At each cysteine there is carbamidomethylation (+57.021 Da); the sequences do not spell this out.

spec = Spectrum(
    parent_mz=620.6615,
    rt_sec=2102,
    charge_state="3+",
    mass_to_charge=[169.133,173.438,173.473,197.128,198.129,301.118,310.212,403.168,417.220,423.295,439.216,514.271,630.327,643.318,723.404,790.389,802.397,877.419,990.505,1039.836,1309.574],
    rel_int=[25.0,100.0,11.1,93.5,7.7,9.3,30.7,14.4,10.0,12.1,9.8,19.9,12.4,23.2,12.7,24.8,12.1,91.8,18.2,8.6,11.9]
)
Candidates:
- [Delta:H(2)C(2)]-LGILQGDFISFETHTR: strong, 90%
Mods: an acetaldehyde adduct on the N-terminus
From protein: M42 glutamyl aminopeptidase (yhfE, D5RA41)
Organism: Fusobacterium nucleatum
Precursor neutral mass: 1858.963 Da
Fragment annotation: 169.133 a(2)+; 197.128 b(2)+; 198.129 b(2)+ isotope; 310.212 b(3)+; 423.295 b(4)+; 439.216 y(7)++; 514.271 y(4)+; 643.318 y(5)+; 723.404 b(7)+; 790.389 y(6)+; 877.419 y(7)+; 990.505 y(8)+

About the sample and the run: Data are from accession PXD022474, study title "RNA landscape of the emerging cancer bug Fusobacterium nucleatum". The sample was taken from Fusobacterium nucleatum subsp. nucleatum ATCC 23726. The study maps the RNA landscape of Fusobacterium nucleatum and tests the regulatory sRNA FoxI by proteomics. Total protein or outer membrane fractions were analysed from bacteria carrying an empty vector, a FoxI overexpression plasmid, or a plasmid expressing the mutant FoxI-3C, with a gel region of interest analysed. Sample details: strain: ATCC 23726. The protease used was trypsin. Which instrument and fragmentation? Orbitrap Fusion and HCD.